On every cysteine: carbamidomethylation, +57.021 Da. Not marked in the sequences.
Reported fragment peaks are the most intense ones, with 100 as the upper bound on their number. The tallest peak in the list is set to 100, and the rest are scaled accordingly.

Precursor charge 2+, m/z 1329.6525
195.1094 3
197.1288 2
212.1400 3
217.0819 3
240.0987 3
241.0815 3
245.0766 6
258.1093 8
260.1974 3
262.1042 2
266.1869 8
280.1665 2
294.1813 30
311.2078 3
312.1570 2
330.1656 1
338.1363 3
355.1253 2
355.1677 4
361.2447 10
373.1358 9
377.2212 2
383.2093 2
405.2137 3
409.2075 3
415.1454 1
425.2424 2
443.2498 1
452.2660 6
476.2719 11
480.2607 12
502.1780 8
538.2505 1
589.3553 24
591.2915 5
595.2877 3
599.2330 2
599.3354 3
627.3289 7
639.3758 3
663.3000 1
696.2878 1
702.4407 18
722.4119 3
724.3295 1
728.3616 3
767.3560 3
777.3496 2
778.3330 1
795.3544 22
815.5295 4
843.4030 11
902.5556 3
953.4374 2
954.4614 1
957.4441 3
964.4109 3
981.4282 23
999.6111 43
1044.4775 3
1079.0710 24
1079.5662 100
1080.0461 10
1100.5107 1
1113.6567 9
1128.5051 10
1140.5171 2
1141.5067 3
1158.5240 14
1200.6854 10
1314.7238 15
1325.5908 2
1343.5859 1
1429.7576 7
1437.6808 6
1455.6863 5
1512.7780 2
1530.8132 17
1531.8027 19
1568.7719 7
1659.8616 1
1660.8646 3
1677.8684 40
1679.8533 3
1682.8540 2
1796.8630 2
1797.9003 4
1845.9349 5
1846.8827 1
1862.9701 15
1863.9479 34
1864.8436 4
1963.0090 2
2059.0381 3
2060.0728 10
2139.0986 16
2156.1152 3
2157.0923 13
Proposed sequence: DEQEPPVWFTDNSNPSLILDTIK
How sure: 99%
Competing matches: none found
Modifications: none; Theoretical neutral mass: 2657.2861 Da; Mass error: +1.6 ppm; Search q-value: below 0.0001; Source protein: Alpha-mannosidase (SMACR_00353, A0A8S8ZHH8); Location: 977-999; Taxon: Sordaria macrospora; Observed mass: 2657.290 Da; Cleavage: one end was not made by the enzyme
What each peak is:
int. PV 197.1288
a2 217.0819
int. EQ-H2O 240.0987
b2 245.0766
int. EQ 258.1093
y2 260.1974
int. PPV 294.1813
int. LDT-H2O 312.1570
int. LDT 330.1656
b3-H2O 355.1253
y3 361.2447
b3 373.1358
int. PVW 383.2093
int. ILDT 443.2498
y4 476.2719
int. PPVW 480.2607
b4 502.1780
y5 589.3553
b5 599.2330
int. PPVWF 627.3289
int. PSLILD 639.3758
b6 696.2878
y6 702.4407
a7 767.3560
b7-H2O 777.3496
b7-NH3 778.3330
b7 795.3544
y7 815.5295
y8 902.5556
a8 953.4374
b8-NH3 964.4109
b8 981.4282
y9 999.6111
y19++ 1079.0710
a9 1100.5107
y10 1113.6567
b9 1128.5051
y11 1200.6854
y12 1314.7238
y13 1429.7576
y14-H2O 1512.7780
y14 1530.8132
y15-H2O 1659.8616
y15-NH3 1660.8646
y15 1677.8684
y16-H2O 1845.9349
y16 1863.9479
y17 1963.0090
y18 2060.0728
y19-H2O 2139.0986

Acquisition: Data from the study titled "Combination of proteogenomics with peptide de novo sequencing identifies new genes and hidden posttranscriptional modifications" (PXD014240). The origin of the sample is Sordaria macrospora. Sample conditions: strain: R19027 (wild type); genotype: wild type; genome: PRJNA391581; material: mycelium; time: 7 days; medium: BMM liquid medium; method: trypsin digestion, pH 8. The peptides come from proteins digested with trypsin.